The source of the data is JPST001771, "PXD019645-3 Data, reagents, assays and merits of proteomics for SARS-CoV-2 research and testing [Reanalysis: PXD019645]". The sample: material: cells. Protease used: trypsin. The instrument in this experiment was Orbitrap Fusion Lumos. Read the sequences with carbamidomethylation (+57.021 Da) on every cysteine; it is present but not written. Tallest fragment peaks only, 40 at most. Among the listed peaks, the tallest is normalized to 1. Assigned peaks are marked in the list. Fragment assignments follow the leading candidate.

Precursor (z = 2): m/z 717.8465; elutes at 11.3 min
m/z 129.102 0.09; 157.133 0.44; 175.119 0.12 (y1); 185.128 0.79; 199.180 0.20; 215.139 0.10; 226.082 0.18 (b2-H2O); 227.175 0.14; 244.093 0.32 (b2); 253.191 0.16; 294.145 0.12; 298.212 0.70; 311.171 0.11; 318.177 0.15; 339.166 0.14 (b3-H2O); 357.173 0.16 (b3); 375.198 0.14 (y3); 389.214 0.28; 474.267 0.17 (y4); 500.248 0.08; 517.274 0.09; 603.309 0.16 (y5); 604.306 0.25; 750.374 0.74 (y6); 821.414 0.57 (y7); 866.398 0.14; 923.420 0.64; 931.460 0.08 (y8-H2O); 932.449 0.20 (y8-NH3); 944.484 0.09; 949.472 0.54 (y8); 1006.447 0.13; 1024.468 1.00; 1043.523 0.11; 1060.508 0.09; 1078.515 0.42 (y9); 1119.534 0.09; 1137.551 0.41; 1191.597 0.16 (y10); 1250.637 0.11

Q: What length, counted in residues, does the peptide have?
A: 12 residues in total.

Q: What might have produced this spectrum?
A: ENLEQAFEVAER
Confidence: near certain, 99%
Competing matches: n/a